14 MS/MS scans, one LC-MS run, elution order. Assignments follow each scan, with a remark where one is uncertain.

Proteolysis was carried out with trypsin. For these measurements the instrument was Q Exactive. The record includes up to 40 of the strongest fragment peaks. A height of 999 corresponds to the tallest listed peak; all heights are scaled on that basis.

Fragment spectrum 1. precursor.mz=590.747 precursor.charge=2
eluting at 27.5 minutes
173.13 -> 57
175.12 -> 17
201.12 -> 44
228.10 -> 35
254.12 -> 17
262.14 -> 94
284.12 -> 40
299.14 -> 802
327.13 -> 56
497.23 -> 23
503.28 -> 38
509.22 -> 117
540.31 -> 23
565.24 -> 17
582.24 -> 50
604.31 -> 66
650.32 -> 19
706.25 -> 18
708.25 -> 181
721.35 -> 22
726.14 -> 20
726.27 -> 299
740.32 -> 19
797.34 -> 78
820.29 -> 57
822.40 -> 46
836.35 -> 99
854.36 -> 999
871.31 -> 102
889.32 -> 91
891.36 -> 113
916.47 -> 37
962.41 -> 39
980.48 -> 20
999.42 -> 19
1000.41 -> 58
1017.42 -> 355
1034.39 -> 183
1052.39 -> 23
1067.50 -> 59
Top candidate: YYGGNENVDK with a sodium ion in place of a proton (+21.982 Da) (unlocalised) - strong, 90%
Identified fragments:
y2	262.14
a2	299.14
b2	327.13
y9++	509.22
parent-NH3++	582.24
b6	706.25
y6	740.32
y7	797.34
b7	820.29
y8-H2O	836.35
y8	854.36
y9-H2O	999.42
y9-NH3	1000.41
y9	1017.42
b9	1034.39

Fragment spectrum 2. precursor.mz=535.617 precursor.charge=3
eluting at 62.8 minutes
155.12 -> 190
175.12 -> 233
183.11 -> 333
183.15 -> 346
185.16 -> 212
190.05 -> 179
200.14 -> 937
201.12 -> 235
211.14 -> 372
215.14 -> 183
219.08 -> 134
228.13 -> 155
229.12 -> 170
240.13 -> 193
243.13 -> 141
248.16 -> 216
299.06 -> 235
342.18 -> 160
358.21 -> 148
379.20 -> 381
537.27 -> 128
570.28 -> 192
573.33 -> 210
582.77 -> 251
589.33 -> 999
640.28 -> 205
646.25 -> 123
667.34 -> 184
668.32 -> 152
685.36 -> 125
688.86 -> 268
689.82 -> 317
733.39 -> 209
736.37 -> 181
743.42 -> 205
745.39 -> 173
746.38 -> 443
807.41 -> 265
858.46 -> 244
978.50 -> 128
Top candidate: QKALEQ(+0.98)VAM(+15.99)PIMTK - weak, 50% or Q(+0.98)KALEQVAM(+15.99)PIMTK - very weak, 15%
Identified fragments for the leading candidate:
b2-NH3	240.13
y2	248.16
int(PIM)	342.18
y3	379.20
y5	589.33
y6	736.37
y7	807.41

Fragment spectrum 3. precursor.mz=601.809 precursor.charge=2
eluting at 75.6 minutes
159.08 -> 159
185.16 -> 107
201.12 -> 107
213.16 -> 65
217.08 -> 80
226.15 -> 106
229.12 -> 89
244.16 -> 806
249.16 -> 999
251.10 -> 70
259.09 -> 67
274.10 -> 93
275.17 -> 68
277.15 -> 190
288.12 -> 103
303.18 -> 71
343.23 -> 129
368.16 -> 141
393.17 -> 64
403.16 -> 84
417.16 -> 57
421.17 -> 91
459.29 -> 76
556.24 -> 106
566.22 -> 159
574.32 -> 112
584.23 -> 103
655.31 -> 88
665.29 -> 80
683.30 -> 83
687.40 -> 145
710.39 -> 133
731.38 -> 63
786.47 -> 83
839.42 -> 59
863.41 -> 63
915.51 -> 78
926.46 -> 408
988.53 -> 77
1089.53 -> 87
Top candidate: SAEEVIDALQK - strong, 90%
Elemental formula: C51H87N13O20
Identified fragments:
b2	159.08
y2	275.17
b3	288.12
b4	417.16
y4	459.29
y5	574.32
y6	687.40
y7	786.47
y8	915.51

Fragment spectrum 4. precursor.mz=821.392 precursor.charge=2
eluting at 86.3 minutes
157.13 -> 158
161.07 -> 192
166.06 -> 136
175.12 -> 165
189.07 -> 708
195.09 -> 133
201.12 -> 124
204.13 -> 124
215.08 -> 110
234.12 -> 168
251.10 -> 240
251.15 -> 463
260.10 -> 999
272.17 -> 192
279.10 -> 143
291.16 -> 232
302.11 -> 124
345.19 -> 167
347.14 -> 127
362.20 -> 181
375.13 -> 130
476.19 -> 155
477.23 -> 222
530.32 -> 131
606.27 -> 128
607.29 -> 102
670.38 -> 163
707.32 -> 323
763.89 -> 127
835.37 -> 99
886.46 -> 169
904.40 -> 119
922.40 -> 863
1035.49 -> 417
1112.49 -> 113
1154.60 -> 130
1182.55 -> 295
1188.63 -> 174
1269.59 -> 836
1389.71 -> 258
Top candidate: GMAISFISTTEDPSGK as its M+1 isotope - very weak, 25%
Identified fragments:
a2	161.07
b2	189.07
y2	204.13
b3	260.10
y3	291.16
b6	607.29

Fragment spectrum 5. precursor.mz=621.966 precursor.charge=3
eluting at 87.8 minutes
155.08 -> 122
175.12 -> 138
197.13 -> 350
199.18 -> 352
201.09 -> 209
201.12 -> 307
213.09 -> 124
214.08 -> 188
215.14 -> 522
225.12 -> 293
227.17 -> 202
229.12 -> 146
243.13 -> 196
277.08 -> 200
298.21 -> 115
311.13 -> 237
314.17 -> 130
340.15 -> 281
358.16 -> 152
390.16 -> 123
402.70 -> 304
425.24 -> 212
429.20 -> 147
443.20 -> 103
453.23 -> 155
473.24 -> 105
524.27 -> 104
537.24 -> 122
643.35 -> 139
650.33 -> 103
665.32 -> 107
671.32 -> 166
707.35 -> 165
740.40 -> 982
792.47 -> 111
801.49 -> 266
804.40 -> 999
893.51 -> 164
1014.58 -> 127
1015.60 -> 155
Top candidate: no peptide assigned

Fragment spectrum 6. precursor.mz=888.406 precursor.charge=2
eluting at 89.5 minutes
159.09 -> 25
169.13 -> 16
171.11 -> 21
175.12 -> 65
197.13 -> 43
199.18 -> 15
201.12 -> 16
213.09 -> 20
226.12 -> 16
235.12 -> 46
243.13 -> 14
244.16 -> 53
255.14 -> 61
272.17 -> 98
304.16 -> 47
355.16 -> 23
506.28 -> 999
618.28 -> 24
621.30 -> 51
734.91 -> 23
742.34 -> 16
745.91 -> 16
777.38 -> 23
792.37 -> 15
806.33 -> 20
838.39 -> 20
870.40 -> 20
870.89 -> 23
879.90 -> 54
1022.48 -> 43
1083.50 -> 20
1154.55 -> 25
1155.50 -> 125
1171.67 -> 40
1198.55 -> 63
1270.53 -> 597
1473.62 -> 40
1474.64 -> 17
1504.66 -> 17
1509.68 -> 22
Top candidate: unidentified

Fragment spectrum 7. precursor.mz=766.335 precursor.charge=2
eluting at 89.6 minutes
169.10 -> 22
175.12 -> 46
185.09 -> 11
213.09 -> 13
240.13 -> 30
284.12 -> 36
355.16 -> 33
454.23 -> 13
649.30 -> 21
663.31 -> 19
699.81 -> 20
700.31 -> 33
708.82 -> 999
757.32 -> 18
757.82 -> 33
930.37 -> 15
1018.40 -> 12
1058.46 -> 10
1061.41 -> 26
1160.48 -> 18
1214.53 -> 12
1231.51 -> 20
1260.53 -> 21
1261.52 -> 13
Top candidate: DPAAVMFEINSC(+57.02)R, carrying a sodium ion in place of a proton (+21.982 Da) at an undetermined site - strong, 90%
Identified fragments:
int(PA)	169.10
y1	175.12
a2	185.09
b2	213.09
int(PAA)	240.13
b3	284.12
b4	355.16
b5	454.23
y5	649.30
y12-H2O++	699.81
y12-NH3++	700.31
y12++	708.82
parent-H2O++	757.32
parent-NH3++	757.82
y7-NH3	930.37
y8-NH3	1061.41
y9-NH3	1160.48
y10-NH3	1231.51

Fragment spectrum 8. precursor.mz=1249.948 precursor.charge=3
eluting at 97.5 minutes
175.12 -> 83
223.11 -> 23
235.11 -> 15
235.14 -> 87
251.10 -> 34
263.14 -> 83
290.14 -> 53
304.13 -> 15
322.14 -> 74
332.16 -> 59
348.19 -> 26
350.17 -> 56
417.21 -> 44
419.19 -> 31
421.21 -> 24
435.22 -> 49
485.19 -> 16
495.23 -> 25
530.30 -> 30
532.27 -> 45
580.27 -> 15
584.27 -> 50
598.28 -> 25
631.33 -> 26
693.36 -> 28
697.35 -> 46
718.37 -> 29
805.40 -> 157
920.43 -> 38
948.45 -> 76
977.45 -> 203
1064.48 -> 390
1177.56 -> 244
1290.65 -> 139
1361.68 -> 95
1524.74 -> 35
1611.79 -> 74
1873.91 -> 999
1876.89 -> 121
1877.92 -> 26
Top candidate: LNPIGRETNTLISDM(+15.99)TTVIC(+57.02)LDDYHLNDRQGR as its M+1 isotope - weak, 55%
Identified fragments:
y1	175.12
y5	631.33
b17	1873.91

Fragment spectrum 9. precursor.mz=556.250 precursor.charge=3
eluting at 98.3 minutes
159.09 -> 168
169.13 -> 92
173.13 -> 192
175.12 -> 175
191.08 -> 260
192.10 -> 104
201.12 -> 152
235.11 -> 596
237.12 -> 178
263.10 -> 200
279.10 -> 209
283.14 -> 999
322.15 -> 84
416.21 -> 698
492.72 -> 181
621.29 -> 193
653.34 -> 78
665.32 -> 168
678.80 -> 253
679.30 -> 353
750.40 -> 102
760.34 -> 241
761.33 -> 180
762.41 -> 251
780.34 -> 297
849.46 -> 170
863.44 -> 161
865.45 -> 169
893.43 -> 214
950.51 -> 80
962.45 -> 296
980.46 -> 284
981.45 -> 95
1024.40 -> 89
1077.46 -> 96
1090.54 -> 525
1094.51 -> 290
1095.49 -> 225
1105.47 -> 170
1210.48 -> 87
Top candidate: FYDFNSLNVEPGDK with a sodium ion in place of a proton (+21.982 Da); the site is not settled - strong, 90%
Identified fragments:
int(SL-CO)	173.13
int(SL)	201.12
int(DF-CO)	235.11
int(DF)	263.10
int(YD)	279.10
a2	283.14
y4	416.21
y11++	621.29
y12++	678.80
y12++ 13C	679.30
y13++	760.34
y7	780.34
y8	893.43
y9-H2O	962.45
y9	980.46
y10-NH3	1077.46
y10	1094.51

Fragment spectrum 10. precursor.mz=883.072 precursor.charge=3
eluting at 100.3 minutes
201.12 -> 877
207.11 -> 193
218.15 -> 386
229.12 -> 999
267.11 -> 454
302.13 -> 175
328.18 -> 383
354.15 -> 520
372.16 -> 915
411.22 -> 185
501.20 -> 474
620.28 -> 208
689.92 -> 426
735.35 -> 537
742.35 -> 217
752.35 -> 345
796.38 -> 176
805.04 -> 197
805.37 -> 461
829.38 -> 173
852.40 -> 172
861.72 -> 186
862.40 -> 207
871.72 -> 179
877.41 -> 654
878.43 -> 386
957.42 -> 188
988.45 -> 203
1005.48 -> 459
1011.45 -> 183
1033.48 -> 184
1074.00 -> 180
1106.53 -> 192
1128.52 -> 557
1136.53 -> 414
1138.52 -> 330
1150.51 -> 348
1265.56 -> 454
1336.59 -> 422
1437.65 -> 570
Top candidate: AYHEQLSVAEITNSAFEPASMMAK and a sodium ion in place of a proton (+21.982 Da), position not fixed by the fragments - weak, 40%
Identified fragments:
y2-NH3	201.12
a2	207.11
y2	218.15
int(HE)	267.11
b3-H2O	354.15
b3	372.16
b4	501.20
y6-H2O	620.28
y7	735.35
b6	742.35
y22+++	805.04
y22+++ 13C	805.37
b7	829.38
y9	1011.45
y20++	1074.00
y21++	1138.52
b10	1150.51
y12-H2O	1265.56

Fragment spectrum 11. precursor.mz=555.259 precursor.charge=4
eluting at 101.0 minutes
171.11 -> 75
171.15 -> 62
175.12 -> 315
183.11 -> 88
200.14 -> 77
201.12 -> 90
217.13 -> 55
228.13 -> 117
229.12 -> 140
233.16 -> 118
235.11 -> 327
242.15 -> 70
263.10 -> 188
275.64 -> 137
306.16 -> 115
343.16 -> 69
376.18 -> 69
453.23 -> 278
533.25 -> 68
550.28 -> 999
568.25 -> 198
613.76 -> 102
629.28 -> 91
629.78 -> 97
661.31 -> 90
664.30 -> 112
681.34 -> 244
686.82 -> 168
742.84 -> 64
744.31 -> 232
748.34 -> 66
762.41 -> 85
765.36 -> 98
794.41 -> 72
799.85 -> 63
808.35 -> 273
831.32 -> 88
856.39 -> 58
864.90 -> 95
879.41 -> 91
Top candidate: GGLDFLKDDENINSQPFMR with a sodium ion in place of a proton (+21.982 Da); the site is not settled - strong, 90%
Identified fragments:
int(GL)	171.11
y1	175.12
a3	200.14
int(LD-CO)	201.12
b3	228.13
int(LD)	229.12
int(DF-CO)	235.11
int(DF)	263.10
y4++	275.64
y2	306.16
b4	343.16
int(LDF)	376.18
y3	453.23
y4-NH3	533.25
y4	550.28
b11++	613.76
y10++	629.28
y10++ 13C	629.78
y5-NH3	661.31
y16+++	664.30
y12++	744.31
y6-NH3	748.34
y6	765.36
y13-NH3++	799.85
y13++	808.35
y14-NH3++	856.39
y14++	864.90
y7	879.41

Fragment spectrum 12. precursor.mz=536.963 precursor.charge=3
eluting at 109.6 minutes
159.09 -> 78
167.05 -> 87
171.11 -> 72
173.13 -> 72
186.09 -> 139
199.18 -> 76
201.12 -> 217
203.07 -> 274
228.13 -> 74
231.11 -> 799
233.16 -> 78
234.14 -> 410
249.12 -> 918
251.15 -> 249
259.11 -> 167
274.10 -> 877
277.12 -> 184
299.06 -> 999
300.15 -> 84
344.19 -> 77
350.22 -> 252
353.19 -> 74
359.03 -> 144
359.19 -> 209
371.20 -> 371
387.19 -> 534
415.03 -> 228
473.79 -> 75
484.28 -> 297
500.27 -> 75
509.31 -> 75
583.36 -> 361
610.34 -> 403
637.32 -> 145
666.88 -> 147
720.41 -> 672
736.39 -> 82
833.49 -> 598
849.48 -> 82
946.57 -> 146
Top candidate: EFISDAIIHVLHSK - very strong, 99%
Elemental formula: C74H117N19O21
Identified fragments:
int(IS-CO)	173.13
int(IS)	201.12
int(SD)	203.07
y2	234.14
a2	249.12
int(IH)	251.15
b2-H2O	259.11
int(SDA)	274.10
b2	277.12
int(DAI)	300.15
int(IHV)	350.22
y3-H2O	353.19
y3	371.20
int(ISDA)	387.19
y8++	473.79
y4	484.28
y9++	509.31
y5	583.36
y11++	610.34
y12++	666.88
y6	720.41
y7	833.49
y8	946.57

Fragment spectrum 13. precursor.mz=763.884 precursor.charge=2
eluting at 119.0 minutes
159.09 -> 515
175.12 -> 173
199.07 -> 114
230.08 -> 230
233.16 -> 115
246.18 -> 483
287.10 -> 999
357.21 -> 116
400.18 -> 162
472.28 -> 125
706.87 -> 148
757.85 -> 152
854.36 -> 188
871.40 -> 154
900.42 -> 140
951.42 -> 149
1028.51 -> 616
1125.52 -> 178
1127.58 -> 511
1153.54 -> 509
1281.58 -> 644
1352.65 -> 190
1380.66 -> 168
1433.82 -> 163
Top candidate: DNGLVGFELWQVK plus a sodium ion in place of a proton (+21.982 Da), site not determined - strong, 90%
Identified fragments:
immonium W	159.09
b2	230.08
y2	246.18
b3	287.10
y3-NH3	357.21
b4	400.18
b8	854.36
y8	1028.51
y9	1127.58
b10	1153.54
b11	1281.58
a12	1352.65
b12	1380.66

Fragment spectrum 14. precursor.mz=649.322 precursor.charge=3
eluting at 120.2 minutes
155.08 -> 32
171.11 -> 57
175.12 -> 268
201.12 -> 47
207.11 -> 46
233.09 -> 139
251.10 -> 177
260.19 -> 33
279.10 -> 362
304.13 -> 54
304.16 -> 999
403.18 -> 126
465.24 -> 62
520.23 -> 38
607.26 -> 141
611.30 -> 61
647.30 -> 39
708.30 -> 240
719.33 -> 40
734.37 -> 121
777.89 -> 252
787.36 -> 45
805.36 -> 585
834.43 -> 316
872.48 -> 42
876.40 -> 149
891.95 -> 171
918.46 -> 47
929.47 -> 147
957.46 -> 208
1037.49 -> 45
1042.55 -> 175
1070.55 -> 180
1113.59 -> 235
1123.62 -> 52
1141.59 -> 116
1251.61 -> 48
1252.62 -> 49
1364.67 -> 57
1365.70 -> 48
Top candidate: unidentified